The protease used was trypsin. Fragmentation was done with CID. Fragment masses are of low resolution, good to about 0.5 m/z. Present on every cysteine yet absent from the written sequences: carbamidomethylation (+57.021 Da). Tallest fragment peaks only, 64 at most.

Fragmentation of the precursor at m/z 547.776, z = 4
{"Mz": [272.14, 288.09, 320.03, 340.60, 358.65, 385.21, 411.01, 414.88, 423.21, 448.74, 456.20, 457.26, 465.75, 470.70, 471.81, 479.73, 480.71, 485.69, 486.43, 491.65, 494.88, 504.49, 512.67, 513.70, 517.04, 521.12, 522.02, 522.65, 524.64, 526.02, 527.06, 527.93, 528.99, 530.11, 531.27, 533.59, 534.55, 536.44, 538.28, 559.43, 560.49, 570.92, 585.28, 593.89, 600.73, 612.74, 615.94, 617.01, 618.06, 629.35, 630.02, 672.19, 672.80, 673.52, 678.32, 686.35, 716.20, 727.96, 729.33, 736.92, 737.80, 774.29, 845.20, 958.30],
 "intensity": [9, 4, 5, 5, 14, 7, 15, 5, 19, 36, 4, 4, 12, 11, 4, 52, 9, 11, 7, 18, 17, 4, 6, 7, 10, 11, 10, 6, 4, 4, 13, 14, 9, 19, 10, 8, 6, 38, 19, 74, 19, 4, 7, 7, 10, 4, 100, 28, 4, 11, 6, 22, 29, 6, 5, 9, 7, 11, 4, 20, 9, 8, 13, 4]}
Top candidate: GHYTEGAELIENVMDVVRR
Estimated probability: 0.90
Competing matches: n/a
Mods: none | Bonds covered: 5 of 18 | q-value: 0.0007 | Observed mass: 2187.075 Da | Residues whose order the peaks leave open: G1-A7, N12-R19
Fragment assignments:
mz,ion
358.65,b7++
411.01,y10+++
423.21,b8++
448.74,y11+++
470.70,b9-H2O++
479.73,b9++
494.88,y8++
536.44,b10++
559.43,y9++
600.73,b11++
615.94,y10++
672.80,y11++
716.20,b7
736.92,y12++
845.20,b8
958.30,b9